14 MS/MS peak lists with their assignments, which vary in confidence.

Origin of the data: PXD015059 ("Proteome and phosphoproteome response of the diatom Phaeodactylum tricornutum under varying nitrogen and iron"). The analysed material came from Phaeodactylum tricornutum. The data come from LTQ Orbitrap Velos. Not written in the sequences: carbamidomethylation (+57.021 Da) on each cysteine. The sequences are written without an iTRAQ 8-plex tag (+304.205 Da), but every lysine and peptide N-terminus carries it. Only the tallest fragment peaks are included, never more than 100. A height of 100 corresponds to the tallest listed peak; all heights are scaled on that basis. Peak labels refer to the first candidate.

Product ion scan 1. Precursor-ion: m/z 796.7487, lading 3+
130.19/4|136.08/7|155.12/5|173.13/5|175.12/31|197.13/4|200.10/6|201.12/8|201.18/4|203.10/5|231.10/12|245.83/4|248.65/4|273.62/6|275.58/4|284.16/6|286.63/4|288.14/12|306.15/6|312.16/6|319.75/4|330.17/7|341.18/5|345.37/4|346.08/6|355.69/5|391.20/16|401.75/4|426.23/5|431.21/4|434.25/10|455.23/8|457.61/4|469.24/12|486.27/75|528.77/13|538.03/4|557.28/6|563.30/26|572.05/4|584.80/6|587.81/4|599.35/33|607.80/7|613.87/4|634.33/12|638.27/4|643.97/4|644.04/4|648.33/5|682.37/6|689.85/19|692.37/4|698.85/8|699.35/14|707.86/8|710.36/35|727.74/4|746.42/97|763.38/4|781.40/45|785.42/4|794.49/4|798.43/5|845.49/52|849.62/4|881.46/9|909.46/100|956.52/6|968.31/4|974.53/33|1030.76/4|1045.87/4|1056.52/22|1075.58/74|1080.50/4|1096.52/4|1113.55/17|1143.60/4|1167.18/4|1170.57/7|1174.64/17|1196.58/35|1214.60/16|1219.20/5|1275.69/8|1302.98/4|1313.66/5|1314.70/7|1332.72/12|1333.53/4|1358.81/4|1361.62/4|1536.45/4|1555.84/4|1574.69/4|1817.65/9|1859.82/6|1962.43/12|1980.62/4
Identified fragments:
- 175.12: y1 +R
- 486.27: y4 +PVD
- 599.35: y5 +L
- 746.42: y6 +F
- 845.49: y7 +V
- 974.53: y8 +E
- 1075.58: y9 +T
- 1174.64: y10 +V
- 1275.69: y11 +T
- 1332.72: y12 +G
- 434.25: b1 +E
- 563.30: b2 +E
- 710.36: b3 +F
- 781.40: b4 +A
- 909.46: b5 +Q
- 1056.52: b6 +F
- 1113.55: b7 +G
- 1214.60: b8 +T
- 1313.66: b9 +V
- 469.24: y4-17
- 956.52: y8-18
- 1314.70: y12-18
- 763.38: b4-18
- 1096.52: b7-17
- 1196.58: b8-18
- 682.37: a3
- 881.46: a5
- 173.13: internal TV-28
- 197.13: internal PV
- 200.10: internal AQ
- 201.12: internal TV
- 203.10: internal TE-28
- 231.10: internal TE
- 288.14: internal FGT-18
- 306.15: internal FGT
- 312.16: internal PVD
- 330.17: internal VTE
- 431.21: internal TVTE
Candidates:
  EEFAQFGTVTEVFLPVDR, firm

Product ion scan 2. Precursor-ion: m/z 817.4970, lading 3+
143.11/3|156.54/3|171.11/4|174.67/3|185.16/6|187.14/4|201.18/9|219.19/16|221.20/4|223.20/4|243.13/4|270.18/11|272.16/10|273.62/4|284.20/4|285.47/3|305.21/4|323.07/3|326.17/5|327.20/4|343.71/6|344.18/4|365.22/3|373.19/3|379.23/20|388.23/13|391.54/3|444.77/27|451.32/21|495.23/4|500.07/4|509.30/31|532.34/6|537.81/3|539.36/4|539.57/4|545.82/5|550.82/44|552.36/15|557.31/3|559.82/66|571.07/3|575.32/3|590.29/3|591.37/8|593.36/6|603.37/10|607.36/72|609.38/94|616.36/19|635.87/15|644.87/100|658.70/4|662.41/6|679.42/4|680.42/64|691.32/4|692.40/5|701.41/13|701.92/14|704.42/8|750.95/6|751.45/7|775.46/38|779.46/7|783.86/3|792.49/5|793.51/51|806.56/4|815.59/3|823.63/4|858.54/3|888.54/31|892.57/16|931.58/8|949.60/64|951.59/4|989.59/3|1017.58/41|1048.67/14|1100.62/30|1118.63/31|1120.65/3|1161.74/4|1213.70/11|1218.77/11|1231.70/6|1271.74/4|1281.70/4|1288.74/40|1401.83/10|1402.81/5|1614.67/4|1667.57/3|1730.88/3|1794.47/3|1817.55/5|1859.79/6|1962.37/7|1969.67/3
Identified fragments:
- 451.32: y1 +K
- 552.36: y2 +T
- 609.38: y3 +G
- 680.42: y4 +A
- 793.51: y5 +I
- 892.57: y6 +V
- 949.60: y7 +G
- 1048.67: y8 +V
- 1161.74: y9 +L
- 1218.77: y10 +G
- 532.34: b3 +AGV
- 603.37: b4 +A
- 704.42: b5 +T
- 775.46: b6 +A
- 888.54: b7 +L
- 1017.58: b8 +E
- 1118.63: b9 +T
- 1231.70: b10 +I
- 1288.74: b11 +G
- 1401.83: b12 +L
- 591.37: y3-18
- 662.41: y4-18
- 931.58: y7-18
- 1100.62: b9-18
- 1213.70: b10-18
- 989.59: a8
- 171.11: internal VA
- 243.13: internal LE
- 270.18: internal GLV
- 272.16: internal VAT
- 284.20: internal IGL
- 326.17: internal LET-18
- 327.20: internal GLVG
- 344.18: internal LET
- 305.21: whole tag
- 1402.81: b12 isotope
Candidates:
  AGVATALETIGLVGVIAGTK with an M+1 precursor, firm

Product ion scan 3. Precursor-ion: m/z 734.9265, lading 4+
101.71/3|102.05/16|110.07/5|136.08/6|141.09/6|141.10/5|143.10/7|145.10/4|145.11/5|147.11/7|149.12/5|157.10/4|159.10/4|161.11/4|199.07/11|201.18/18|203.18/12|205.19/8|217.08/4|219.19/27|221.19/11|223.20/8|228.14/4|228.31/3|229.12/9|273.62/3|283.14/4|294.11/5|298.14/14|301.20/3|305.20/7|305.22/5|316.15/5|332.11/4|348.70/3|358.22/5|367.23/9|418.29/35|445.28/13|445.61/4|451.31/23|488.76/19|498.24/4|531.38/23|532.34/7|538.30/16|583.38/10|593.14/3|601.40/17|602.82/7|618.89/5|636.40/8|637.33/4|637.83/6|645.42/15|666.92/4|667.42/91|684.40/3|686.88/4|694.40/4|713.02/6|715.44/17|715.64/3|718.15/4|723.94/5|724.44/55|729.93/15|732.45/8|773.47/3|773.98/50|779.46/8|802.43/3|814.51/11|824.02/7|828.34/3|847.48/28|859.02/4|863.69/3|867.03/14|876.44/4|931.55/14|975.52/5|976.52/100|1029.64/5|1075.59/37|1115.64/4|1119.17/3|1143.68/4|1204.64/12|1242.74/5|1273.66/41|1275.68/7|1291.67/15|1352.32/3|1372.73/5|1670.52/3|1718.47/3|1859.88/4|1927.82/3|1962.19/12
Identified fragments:
- 451.31: y1 +K
- 636.40: y3 +GQ
- 367.23: y4^2 +P
- 583.38: y5^2 +K
- 618.89: y6^2 +A
- 667.42: y7^2 +P
- 445.28: y7^3
- 724.44: y8^2 +N
- 773.98: y9^2 +V
- 867.03: y11^2 +SV
- 931.55: y12^2 +Q(+0.98)
- 418.29: b1 +I
- 531.38: b2 +I
- 645.42: b3 +N
- 732.45: b4 +S
- 847.48: b5 +D
- 976.52: b6 +E
- 1075.59: b7 +V
- 1204.64: b8 +Q(+0.98)
- 1291.67: b9 +S
- 715.44: y4-18
- 1273.66: b9-18
- 1372.73: b10-18
- 199.07: internal Q(+0.98)S-18
- 217.08: internal Q(+0.98)S
- 228.14: internal IN
- 229.12: internal EV
- 283.14: internal NPA
- 298.14: internal VQ(+0.98)S-18
- 316.15: internal VQ(+0.98)S
- 332.11: internal SDE
- 601.40: internal PAK
- 102.05: imm. E
- 305.22: whole tag
- 445.61: y7^3 isotope
Candidates:
  IINSDEVQ(+0.98)SVVNPAKPGQK, good

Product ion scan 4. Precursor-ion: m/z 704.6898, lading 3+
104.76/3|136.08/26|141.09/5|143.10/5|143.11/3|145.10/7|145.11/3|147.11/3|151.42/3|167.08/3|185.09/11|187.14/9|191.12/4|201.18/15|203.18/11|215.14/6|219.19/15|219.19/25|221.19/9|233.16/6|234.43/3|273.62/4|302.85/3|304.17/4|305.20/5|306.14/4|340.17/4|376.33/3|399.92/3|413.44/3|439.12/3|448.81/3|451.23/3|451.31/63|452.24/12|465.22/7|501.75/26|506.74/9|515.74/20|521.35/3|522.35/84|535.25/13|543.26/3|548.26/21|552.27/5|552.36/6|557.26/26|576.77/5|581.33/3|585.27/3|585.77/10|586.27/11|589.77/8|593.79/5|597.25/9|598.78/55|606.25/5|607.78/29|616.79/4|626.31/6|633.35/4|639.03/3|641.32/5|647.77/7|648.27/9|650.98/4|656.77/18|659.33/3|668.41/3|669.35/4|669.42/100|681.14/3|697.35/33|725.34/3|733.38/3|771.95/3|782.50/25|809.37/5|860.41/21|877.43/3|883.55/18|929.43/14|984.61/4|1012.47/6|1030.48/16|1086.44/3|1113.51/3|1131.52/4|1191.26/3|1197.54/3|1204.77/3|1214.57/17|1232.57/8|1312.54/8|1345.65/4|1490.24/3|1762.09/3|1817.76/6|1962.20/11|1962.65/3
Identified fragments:
- 451.31: y1 +K
- 522.35: y2 +A
- 669.42: y3 +F
- 782.50: y4 +L
- 883.55: y5 +T
- 452.24: b1 +M(+15.99)
- 626.31: b3 +SS
- 697.35: b4 +A
- 860.41: b5 +Y
- 633.35: b4-64
- 929.43: b6-98
- 1030.48: b7-98
- 1131.52: b8-98
- 1232.57: b9-98
- 1312.54: b9-18
- 1345.65: b10-98
- 669.35: a4
- 187.14: internal TL-28
- 215.14: internal TL
- 136.08: imm. Y
Candidates:
  M(+15.99)SSAYS(+79.97)TTTLFAK, good

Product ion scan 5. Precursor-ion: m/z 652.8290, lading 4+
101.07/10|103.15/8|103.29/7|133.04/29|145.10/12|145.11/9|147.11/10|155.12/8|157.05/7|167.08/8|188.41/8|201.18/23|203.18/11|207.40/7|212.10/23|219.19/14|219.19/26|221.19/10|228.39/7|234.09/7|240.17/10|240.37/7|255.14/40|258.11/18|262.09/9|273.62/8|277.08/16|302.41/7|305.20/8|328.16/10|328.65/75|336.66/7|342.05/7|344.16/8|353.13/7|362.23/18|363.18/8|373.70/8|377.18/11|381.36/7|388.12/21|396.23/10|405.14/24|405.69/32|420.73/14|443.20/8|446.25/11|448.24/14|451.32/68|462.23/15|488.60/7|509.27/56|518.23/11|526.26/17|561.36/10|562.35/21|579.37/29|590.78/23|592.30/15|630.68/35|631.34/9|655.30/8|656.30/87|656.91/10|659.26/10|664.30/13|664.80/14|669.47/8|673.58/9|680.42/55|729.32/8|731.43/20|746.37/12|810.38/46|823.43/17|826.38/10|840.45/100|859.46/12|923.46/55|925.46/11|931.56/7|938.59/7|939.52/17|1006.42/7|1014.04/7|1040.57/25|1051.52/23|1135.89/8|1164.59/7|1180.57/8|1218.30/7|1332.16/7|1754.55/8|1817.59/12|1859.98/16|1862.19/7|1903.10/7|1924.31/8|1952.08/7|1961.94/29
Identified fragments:
- 451.32: y1 +K
- 579.37: y2 +Q
- 680.42: y3 +T
- 840.45: y4 +C
- 420.73: y4^2
- 939.52: y5 +V
- 1040.57: y6 +T
- 362.23: b1 +G
- 509.27: b2 +M(+15.99)
- 656.30: b3 +M(+15.99)
- 810.38: b5 +PG
- 923.46: b6 +I
- 1051.52: b7 +Q
- 561.36: y2-18
- 562.35: y2-17
- 823.43: y4-17
- 592.30: b3-64
- 746.37: b5-64
- 859.46: b6-64
- 396.23: internal PGIQ
- 405.14: internal QEM(+15.99)
- 518.23: internal IQEM(+15.99)
- 101.07: imm. Q
- 133.04: imm. C(cam)
Candidates:
  GM(+15.99)M(+15.99)PGIQEM(+15.99)LQTVCTQK, firm

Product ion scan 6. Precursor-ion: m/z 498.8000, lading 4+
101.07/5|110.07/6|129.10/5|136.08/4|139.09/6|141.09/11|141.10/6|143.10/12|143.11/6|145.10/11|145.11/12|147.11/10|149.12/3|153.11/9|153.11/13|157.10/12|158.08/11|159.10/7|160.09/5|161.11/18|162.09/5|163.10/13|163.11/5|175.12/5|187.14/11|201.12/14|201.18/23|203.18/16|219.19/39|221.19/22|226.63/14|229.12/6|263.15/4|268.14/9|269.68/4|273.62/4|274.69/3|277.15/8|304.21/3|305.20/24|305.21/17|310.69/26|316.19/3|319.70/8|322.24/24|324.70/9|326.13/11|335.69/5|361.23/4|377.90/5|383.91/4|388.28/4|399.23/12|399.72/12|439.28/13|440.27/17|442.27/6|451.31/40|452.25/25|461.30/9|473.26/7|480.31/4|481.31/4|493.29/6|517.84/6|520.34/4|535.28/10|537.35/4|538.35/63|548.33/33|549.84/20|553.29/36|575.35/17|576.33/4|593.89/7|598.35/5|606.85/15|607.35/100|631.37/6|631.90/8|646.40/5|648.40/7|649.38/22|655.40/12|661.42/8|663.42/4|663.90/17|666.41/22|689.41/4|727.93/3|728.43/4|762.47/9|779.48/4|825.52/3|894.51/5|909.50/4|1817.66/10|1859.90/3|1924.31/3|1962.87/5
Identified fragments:
- 451.31: y1 +K
- 538.35: y2 +S
- 269.68: y2^2
- 666.41: y3 +Q
- 779.48: y4 +L
- 894.51: y5 +D
- 452.25: b1 +M(+15.99)
- 553.29: b2 +T
- 549.84: b4^2 +IK
- 607.35: b5^2 +D
- 663.90: b6^2 +L
- 727.93: b7^2 +Q
- 520.34: y2-18
- 648.40: y3-18
- 649.38: y3-17
- 324.70: y3-18^2
- 762.47: y4-17
- 535.28: b2-18
- 598.35: b5-18^2
- 661.42: internal IKD
- 101.07: imm. Q
- 305.21: whole tag
- 728.43: b7^2 isotope
Candidates:
  M(+15.99)TIKDLQSK, firm

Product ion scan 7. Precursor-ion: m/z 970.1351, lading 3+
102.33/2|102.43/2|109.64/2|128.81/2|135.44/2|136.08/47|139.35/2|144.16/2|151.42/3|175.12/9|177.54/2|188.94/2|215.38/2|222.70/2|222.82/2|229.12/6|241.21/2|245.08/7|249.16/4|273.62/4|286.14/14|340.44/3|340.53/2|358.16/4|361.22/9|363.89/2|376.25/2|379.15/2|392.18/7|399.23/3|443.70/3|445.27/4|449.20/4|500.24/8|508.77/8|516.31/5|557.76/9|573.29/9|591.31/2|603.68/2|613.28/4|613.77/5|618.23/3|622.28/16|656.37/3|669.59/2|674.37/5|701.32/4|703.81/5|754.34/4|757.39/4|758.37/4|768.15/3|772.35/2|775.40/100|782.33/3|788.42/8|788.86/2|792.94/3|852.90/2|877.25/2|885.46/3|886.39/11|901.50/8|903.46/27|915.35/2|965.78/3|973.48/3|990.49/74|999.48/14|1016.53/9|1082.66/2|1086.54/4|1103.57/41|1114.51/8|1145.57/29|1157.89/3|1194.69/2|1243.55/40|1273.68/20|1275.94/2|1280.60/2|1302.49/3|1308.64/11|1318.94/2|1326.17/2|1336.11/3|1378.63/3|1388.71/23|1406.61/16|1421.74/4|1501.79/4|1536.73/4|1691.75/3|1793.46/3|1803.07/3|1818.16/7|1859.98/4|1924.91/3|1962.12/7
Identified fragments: no assignments
Candidates: unknown

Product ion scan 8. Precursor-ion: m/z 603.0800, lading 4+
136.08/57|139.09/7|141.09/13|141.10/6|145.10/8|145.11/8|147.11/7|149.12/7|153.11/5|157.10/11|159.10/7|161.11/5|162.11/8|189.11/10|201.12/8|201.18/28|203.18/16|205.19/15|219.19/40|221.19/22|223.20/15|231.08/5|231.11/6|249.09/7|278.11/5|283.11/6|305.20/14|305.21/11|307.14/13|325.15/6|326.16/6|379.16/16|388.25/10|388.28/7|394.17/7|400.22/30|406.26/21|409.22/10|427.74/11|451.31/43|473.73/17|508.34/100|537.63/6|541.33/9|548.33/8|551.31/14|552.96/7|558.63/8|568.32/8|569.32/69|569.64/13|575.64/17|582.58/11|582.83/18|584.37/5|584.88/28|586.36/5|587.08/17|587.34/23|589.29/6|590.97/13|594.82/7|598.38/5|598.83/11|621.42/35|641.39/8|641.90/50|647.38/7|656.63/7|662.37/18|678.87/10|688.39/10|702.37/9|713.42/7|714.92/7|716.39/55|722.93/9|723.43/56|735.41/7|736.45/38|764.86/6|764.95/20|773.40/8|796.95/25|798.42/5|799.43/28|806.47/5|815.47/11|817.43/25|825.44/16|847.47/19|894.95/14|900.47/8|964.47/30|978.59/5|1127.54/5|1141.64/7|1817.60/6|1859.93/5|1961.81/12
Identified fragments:
- 451.31: y1 +K
- 508.34: y2 +G
- 621.42: y3 +L
- 736.45: y4 +D
- 584.88: y5^2 +K
- 641.90: y6^2 +N
- 723.43: y7^2 +Y
- 796.95: y8^2 +M(+15.99)
- 847.47: y9^2 +T
- 406.26: b1 +T
- 569.32: b2 +Y
- 716.39: b3 +F
- 817.43: b4 +T
- 964.47: b5 +M(+15.99)
- 1127.54: b6 +Y
- 894.95: b9^2 +NKD
- 714.92: y7-17^2
- 764.95: y8-64^2
- 815.47: y9-64^2
- 551.31: b2-18
- 799.43: b4-18
- 900.47: b5-64
- 541.33: a2
- 688.39: a3
- 587.08: prec-64^4
- 598.83: prec-17^4
- 231.08: internal TM(+15.99)-18
- 249.09: internal TM(+15.99)
- 278.11: internal YN
- 548.33: internal KD
- 662.37: internal NKD
- 825.44: internal YNKD
- 136.08: imm. Y
- 305.21: whole tag
- 587.34: prec-64^4 isotope
Candidates:
  TYFTM(+15.99)YNKDLGK, firm

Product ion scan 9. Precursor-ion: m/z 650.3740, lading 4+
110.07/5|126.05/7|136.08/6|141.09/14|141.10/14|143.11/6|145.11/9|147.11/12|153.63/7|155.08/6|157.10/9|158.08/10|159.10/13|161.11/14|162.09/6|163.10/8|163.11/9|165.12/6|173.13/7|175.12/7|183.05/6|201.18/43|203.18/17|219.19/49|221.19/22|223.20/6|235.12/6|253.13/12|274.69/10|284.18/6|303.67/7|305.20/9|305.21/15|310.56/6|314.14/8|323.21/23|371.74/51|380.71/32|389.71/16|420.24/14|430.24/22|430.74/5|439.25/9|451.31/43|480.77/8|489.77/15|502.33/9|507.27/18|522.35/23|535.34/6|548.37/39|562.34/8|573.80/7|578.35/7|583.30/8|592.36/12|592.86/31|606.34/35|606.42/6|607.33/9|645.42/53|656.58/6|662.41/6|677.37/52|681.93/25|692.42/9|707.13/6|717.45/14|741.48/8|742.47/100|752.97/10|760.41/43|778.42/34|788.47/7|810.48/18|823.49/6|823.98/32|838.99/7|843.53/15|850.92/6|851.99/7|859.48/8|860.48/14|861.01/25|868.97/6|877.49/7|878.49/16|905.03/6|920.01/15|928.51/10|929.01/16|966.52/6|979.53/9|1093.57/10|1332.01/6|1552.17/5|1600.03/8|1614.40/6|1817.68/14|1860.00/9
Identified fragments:
- 451.31: y1 +K
- 548.37: y2 +P
- 274.69: y2^2
- 645.42: y3 +P
- 323.21: y3^2
- 742.47: y4 +P
- 371.74: y4^2
- 843.53: y5 +T
- 681.93: y7^2 +SK
- 717.45: y8^2 +A
- 752.97: y9^2 +A
- 810.48: y10^2 +D
- 861.01: y11^2 +T
- 420.24: b1 +D
- 507.27: b2 +S
- 606.34: b3 +V
- 677.37: b4 +A
- 778.42: b5 +T
- 877.49: b6 +V
- 1093.57: b8 +TD
- 928.51: b13^2
- 851.99: y11-18^2
- 760.41: b5-18
- 859.48: b6-18
- 868.97: b12-18^2
- 920.01: b13-17^2
- 578.35: a3
- 662.41: internal AASK
- 692.42: internal ASKT
- 305.21: whole tag
- 607.33: b3 isotope
- 860.48: b6-18 isotope
- 878.49: b6 isotope
- 929.01: b13^2 isotope
Candidates:
  DSVATVTDAASKTPPPK with an M+1 precursor, firm

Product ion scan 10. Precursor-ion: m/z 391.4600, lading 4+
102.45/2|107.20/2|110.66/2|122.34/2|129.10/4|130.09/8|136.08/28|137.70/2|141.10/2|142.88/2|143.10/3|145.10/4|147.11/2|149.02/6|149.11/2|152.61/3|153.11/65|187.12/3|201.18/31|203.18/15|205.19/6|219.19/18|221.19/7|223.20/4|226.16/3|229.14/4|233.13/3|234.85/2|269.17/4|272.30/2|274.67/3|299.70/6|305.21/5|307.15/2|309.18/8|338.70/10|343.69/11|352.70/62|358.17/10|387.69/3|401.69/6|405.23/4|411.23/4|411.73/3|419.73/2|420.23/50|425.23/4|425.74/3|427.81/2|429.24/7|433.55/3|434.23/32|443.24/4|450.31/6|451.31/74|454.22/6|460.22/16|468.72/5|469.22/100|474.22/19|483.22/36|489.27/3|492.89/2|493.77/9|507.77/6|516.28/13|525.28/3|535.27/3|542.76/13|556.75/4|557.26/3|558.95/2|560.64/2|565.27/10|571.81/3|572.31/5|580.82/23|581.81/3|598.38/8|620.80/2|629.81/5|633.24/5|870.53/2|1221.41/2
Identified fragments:
- 451.31: y1 +K
- 226.16: y1^2
- 598.38: y2 +F
- 299.70: y2^2
- 274.67: b2^2 +SR
- 358.17: b3^2 +S(+79.97)
- 401.69: b4^2 +S
- 483.22: b5^2 +Y
- 556.75: b6^2 +F
- 309.18: b3-98^2
- 352.70: b4-98^2
- 434.23: b5-98^2
- 474.22: b5-18^2
- 507.77: b6-98^2
- 136.08: imm. Y
- 305.21: whole tag
- 557.26: b6^2 isotope
Candidates:
  SRS(+79.97)SYFK, fair
  S(+79.97)RSSYFK, speculative
  SRSS(+79.97)YFK, speculative

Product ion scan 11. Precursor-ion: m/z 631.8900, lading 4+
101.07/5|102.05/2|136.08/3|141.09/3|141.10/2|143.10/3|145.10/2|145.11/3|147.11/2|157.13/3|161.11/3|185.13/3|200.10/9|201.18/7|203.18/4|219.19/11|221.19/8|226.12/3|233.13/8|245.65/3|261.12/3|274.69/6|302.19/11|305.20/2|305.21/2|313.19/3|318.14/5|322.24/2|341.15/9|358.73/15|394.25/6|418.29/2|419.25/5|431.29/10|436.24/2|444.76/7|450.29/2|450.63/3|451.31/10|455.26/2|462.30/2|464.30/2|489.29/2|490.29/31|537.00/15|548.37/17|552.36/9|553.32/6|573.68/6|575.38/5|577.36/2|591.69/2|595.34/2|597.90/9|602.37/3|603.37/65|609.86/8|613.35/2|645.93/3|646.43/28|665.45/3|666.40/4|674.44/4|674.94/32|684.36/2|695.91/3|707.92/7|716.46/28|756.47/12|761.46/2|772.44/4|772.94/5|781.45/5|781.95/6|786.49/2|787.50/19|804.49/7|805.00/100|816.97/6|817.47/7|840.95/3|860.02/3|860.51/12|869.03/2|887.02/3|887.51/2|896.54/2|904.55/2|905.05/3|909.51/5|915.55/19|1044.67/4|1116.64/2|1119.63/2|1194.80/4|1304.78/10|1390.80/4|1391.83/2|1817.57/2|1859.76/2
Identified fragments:
- 451.31: y1 +K
- 552.36: y2 +T
- 665.45: y3 +I
- 1194.80: y5 +PK
- 597.90: y5^2
- 646.43: y6^2 +P
- 431.29: y6^3
- 674.94: y7^2 +G
- 450.29: y7^3
- 756.47: y8^2 +Y
- 805.00: y9^2 +P
- 537.00: y9^3
- 869.03: y10^2 +Q
- 904.55: y11^2 +A
- 419.25: b1 +N
- 490.29: b2 +A
- 603.37: b3 +I
- 716.46: b4 +I
- 787.50: b5 +A
- 915.55: b6 +Q
- 860.02: y10-18^2
- 860.51: y10-17^2
- 462.30: a2
- 575.38: a3
- 157.13: internal AI-28
- 185.13: internal AI
- 200.10: internal AQ
- 226.12: internal QP
- 233.13: internal PY-28
- 261.12: internal PY
- 313.19: internal IAQ
- 318.14: internal PYG
- 101.07: imm. Q
- 136.08: imm. Y
- 305.21: whole tag
- 450.63: y7^3 isotope
- 905.05: y11^2 isotope
Candidates:
  NAIIAQPYGPPKITK with an M+1 precursor, firm

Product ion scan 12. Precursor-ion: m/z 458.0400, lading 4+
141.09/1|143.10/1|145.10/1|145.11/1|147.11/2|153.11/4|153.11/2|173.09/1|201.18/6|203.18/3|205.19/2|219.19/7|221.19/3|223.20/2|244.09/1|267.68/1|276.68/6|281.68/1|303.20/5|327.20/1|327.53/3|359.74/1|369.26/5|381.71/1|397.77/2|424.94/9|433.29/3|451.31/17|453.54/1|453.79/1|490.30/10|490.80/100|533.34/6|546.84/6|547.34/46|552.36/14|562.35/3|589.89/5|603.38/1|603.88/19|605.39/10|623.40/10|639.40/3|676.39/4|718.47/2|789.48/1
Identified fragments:
- 451.31: y1 +K
- 552.36: y2 +T
- 276.68: y2^2
- 623.40: y3 +A
- 369.26: b1^2 +K
- 397.77: b2^2 +G
- 433.29: b3^2 +A
- 490.80: b4^2 +D
- 547.34: b5^2 +L
- 603.88: b6^2 +L
- 639.40: b7^2 +A
- 267.68: y2-18^2
- 605.39: y3-18
- 303.20: y3-18^2
- 718.47: y4-18
- 359.74: y4-18^2
- 453.54: prec-18^4
- 453.79: prec-17^4
- 145.10: internal AT-28
- 173.09: internal AT
- 244.09: internal GAD
Candidates:
  KGADLLATK, firm

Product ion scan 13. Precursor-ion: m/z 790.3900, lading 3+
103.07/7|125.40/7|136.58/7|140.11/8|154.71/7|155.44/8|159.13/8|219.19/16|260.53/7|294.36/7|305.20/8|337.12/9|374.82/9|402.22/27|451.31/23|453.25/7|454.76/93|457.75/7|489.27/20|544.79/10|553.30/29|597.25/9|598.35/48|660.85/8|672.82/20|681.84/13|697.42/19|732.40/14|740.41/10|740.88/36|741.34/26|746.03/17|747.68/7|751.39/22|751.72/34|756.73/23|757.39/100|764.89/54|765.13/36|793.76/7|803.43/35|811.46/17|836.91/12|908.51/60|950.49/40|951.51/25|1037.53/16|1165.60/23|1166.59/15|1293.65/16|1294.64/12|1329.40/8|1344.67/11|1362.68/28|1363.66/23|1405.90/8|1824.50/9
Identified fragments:
- 451.31: y1 +K
- 598.35: y2 +M(+15.99)
- 697.42: y3 +V
- 811.46: y4 +N
- 908.51: y5 +P
- 454.76: y5^2
- 732.40: b4
- 803.43: b5 +A
- 950.49: b6 +F
- 1037.53: b7 +S
- 1165.60: b8 +Q
- 1293.65: b9 +Q
- 489.27: y6-98^2
- 553.30: y7-98^2
- 660.85: y9-98^2
- 1362.68: b10-98
- 757.39: prec-98^3
- 951.51: b6 isotope
- 1166.59: b8 isotope
- 1294.64: b9 isotope
- 1363.66: b10-98 isotope
Candidates:
  NQANAFSQQS(+79.97)PNVM(+15.99)K with an M+1 precursor, firm

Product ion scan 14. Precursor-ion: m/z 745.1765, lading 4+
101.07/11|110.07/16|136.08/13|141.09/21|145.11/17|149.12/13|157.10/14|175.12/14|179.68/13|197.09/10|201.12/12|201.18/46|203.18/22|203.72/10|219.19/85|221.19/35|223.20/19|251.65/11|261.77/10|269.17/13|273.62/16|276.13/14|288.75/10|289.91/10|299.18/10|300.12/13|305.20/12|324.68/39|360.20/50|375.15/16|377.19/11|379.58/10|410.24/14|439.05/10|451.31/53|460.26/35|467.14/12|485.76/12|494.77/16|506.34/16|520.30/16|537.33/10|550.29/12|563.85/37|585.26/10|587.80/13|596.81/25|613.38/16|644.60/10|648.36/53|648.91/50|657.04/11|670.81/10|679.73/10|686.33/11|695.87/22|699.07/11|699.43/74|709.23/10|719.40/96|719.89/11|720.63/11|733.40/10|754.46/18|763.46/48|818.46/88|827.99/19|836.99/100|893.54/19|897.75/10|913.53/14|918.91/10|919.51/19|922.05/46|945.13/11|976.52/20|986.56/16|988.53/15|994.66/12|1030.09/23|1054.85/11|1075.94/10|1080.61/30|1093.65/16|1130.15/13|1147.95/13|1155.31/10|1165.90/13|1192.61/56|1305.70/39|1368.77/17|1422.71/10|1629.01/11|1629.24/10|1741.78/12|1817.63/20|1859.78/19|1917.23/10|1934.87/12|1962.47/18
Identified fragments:
- 451.31: y1 +K
- 506.34: y3^2 +QK
- 563.85: y4^2 +D
- 613.38: y5^2 +V
- 648.91: y6^2 +A
- 699.43: y7^2 +T
- 763.46: y8^2 +Q
- 836.99: y9^2 +F
- 893.54: y10^2 +L
- 922.05: y11^2 +G
- 986.56: y12^2 +E
- 1030.09: y13^2 +S
- 1080.61: y14^2 +T
- 1130.15: y15^2 +V
- 520.30: b2 +TN
- 648.36: b3 +Q
- 719.40: b4 +A
- 818.46: b5 +V
- 919.51: b6 +T
- 1192.61: b9 +SEG
- 1305.70: b10 +L
- 994.66: y3-17
- 754.46: y8-18^2
- 827.99: y9-18^2
- 913.53: y11-17^2
- 988.53: b7-18
- 201.12: internal VT
- 276.13: internal FQ
- 375.15: internal TSEG
- 377.19: internal FQT
- 101.07: imm. Q
Candidates:
  TNQAVTSEGLFQTAVDQKK, firm